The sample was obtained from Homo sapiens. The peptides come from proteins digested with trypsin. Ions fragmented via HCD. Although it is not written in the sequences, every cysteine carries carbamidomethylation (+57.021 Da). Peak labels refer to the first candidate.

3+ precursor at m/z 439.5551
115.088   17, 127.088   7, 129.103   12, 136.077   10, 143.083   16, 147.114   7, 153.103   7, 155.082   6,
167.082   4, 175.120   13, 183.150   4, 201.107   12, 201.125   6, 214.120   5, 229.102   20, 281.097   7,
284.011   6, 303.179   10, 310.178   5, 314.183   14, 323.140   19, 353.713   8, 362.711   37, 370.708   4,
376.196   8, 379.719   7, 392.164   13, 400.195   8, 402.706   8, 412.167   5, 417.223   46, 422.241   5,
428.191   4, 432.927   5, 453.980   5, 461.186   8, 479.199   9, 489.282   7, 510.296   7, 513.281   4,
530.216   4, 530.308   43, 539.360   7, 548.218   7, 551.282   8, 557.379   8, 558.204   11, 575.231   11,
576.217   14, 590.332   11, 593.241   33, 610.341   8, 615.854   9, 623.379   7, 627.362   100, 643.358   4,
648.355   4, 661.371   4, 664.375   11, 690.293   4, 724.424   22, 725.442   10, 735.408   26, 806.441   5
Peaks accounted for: {"y_1+": 175.120, "y_3+": 303.179, "y_4+": 417.223, "y_5+": 530.308, "y_6+": 627.362, "y_6++": 314.183, "y_7++": 362.711, "b_2+": 229.102, "b_3+": 392.164, "b_4+": 479.199, "b_5+": 593.241, "b_6+": 690.293, "y_4-NH3+": 400.195, "y_5-NH3+": 513.281, "y_6-NH3+": 610.341, "b_4-H2O+": 461.186, "b_5-H2O+": 575.231, "b_5-NH3+": 576.217, "a_2+": 201.107, "NPPL internal": 422.241, "immonium Y": 136.077}
Best hit: PMYSNPPLNGAR (very high)
Calculated mass: 1315.6343 Da | Bond coverage: 9 of 11 | Organism: Homo sapiens | Neutral mass: 1315.643 Da | Order taken from the database: P1-M2, G10-A11